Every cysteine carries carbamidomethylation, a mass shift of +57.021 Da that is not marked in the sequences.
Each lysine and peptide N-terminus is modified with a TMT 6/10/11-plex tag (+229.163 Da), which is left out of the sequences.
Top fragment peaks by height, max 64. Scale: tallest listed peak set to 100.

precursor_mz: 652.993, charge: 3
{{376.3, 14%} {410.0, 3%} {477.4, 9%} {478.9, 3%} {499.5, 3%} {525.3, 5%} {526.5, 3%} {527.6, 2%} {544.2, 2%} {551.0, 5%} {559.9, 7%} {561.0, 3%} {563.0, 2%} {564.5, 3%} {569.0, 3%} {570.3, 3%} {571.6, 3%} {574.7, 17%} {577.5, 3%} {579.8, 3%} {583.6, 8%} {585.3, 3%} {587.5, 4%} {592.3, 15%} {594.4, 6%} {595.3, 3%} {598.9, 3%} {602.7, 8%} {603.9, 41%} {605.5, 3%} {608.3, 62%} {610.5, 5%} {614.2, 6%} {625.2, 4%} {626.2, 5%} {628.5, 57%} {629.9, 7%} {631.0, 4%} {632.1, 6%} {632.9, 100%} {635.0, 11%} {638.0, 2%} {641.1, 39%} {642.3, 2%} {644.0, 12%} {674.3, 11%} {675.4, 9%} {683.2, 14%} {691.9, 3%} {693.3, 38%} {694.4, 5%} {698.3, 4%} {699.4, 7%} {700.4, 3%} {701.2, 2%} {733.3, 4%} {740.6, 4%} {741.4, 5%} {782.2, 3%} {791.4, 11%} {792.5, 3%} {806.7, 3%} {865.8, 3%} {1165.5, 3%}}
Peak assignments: 376.3 y1 +K, 592.3 y3 +DT, 693.3 y4 +T, 559.9 y8^2+, 585.3 b3 +LNQ, 1165.5 b8, 632.9 b9^2+ +V, 683.2 b10^2+ +T, 791.4 b12^2+ +DT, 594.4 y9-H3PO4^2+, 741.4 b5-H3PO4, 674.3 b10-H2O^2+, 691.9 b11-H3PO4^2+, 477.4 y2 or b7-H3PO4^2+, 574.7 b8-H2O^2+ or b8-NH3^2+, 583.6 b8^2+ or b9-H3PO4^2+, 694.4 y4 M+1
Matches:
#1 LNQSS[Phospho]PDNVTDTK (90%)
#2 LNQS[Phospho]SPDNVTDTK (10%)
Elemental formula: C73[13C]8H136N19[15N]2O32P | Explained intensity: 41% | Bond coverage: 6 of 12 | Species: Homo sapiens | Residues the ladder does not order: L1-Q3, S4-S5, P6-N8, D11-T12

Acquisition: The biological source of the sample is Homo sapiens. Nuclear/cytosolic fractionation; LysC/trypsin digestion, TMT labelling and pooling, Fe-NTA phosphopeptide enrichment, high-pH reversed-phase fractionation (6 fractions); nanoLC on Accucore150 C18, Orbitrap Fusion Lumos, SPS-MS3 TMT. Experimental condition: strain: HEK293T; material: cells; extract: phosphopeptide enrichment (Fe-NTA); fraction: 5. Proteolysis: trypsin. Mass spectrometer Orbitrap Fusion Lumos, fragmentation CID. Low-resolution MS/MS; allow 0.5 m/z on fragment masses.